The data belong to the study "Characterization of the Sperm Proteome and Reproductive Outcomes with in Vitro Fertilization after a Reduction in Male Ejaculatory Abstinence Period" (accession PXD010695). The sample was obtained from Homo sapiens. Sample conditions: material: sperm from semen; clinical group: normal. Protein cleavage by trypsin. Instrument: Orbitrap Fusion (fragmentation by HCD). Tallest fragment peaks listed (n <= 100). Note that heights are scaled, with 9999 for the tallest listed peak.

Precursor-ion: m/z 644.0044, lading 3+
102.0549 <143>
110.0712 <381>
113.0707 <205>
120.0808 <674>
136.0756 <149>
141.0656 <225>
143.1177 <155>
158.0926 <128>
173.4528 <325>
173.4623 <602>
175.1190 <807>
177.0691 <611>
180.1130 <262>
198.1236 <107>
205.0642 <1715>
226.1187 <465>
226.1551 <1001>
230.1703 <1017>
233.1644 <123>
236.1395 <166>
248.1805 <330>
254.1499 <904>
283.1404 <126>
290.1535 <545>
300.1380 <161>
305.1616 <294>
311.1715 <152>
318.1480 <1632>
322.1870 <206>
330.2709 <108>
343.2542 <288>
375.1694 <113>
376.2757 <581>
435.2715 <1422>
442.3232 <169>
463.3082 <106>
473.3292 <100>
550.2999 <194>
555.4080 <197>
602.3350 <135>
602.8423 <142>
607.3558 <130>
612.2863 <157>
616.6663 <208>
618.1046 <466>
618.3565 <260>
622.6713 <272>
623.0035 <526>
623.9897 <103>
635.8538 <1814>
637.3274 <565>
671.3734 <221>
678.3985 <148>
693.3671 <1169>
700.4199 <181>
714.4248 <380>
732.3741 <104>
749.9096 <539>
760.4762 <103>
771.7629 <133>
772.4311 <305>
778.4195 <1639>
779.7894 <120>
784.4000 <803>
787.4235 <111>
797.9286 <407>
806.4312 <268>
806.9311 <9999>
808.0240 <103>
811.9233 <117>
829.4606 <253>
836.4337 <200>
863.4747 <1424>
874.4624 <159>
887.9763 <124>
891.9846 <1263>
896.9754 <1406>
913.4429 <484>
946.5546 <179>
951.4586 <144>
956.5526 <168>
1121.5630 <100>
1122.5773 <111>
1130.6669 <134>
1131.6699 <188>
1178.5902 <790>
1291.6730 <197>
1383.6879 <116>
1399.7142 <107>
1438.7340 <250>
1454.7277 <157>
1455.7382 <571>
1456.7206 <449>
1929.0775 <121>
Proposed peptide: M(ox)GIGGLDK(tmt)EFSDIFR, firm, 99%
PTMs: oxidation on M1 and a TMT 6/10/11-plex tag on K8 | Elemental formula: C83[13C]4H137N20[15N]O26S | Calculated monoisotopic mass: 1928.9869 Da | Precursor mass error: +2.3 ppm | Explained intensity: 67% | Bond coverage: 14 of 14 | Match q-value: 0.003 | Neutral mass: 1928.991 Da
Peaks accounted for:
102.0549  immonium E
120.0808  immonium F
141.0656  b(2)-CH4SO
158.0926  y(1)-NH3
175.1190  y(1)
177.0691  a(2)
205.0642  b(2)
230.1703  cleaved tag
254.1499  b(3)-CH4SO
290.1535  a(3)
300.1380  b(3)-H2O
305.1616  y(2)-NH3
311.1715  b(4)-CH4SO
318.1480  b(3)
322.1870  y(2)
375.1694  b(4)
435.2715  y(3)
550.2999  y(4)
602.3350  int DK(tmt)E
622.6713  prec-CH4SO³⁺
623.0035  prec-CH4SO³⁺ iso1
635.8538  y(8)²⁺
637.3274  y(5)
693.3671  y(9)²⁺
749.9096  y(10)²⁺
778.4195  y(11)²⁺
784.4000  y(6)
797.9286  y(12)-H2O²⁺
806.9311  y(12)²⁺
863.4747  y(13)²⁺
891.9846  y(14)²⁺
913.4429  y(7)